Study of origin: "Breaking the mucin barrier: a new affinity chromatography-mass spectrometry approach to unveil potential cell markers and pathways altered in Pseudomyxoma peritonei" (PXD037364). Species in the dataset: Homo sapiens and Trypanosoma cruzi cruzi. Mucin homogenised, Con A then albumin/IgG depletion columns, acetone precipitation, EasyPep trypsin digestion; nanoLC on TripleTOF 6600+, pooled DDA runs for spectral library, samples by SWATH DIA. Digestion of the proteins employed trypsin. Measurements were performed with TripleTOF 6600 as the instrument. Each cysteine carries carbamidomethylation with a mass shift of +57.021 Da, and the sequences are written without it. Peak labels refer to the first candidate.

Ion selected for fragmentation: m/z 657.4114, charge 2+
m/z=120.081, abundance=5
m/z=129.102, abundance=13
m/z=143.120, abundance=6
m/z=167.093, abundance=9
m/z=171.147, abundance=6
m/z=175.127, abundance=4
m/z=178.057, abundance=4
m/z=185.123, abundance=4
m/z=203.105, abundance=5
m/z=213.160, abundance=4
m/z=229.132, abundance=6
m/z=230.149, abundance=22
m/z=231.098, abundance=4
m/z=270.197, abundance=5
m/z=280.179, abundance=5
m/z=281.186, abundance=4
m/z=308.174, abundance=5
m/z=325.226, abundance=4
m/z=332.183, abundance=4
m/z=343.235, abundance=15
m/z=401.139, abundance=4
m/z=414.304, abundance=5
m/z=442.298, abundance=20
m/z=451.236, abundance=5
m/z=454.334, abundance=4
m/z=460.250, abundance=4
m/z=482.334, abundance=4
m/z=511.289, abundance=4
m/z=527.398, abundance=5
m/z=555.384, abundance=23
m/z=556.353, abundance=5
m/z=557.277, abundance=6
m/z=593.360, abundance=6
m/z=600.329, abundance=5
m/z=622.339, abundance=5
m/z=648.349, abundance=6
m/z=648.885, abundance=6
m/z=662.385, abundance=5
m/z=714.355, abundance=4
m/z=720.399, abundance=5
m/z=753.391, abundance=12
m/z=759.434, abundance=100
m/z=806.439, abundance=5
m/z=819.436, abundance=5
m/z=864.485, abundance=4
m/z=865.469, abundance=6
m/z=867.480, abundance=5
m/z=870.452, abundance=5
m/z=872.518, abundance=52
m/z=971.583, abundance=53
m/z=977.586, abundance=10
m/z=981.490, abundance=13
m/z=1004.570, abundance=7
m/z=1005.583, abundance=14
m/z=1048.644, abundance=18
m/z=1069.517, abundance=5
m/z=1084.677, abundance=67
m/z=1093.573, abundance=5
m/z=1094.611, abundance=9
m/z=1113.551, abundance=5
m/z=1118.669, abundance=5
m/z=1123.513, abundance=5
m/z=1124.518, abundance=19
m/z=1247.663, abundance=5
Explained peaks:
| m/z | ion |
|---|---|
| 662.385 | y6 |
| 759.434 | y7 +P |
| 872.518 | y8 +L |
| 971.583 | y9 +V |
| 1084.677 | y10 +L |
| 230.149 | b2 +TK |
| 343.235 | b3 +L |
| 442.298 | b4 +V |
| 555.384 | b5 +L |
| 325.226 | b3-H2O |
| 414.304 | a4 |
| 213.160 | internal LV |
Peptide call: TKLVLPSLISSR
How sure: probable, 90%
Alternatives: none found
Formula: C59H108N16O17
Theoretical neutral mass: 1312.8078 Da
Precursor error: +0.3 ppm
Bonds covered: 5 of 11
Protein match: Methanethiol oxidase (SELENBP1, Q13228)
Protein positions: 92-103
Measured neutral mass: 1312.808 Da
Residues whose order the peaks leave open: T1-K2, S7-R12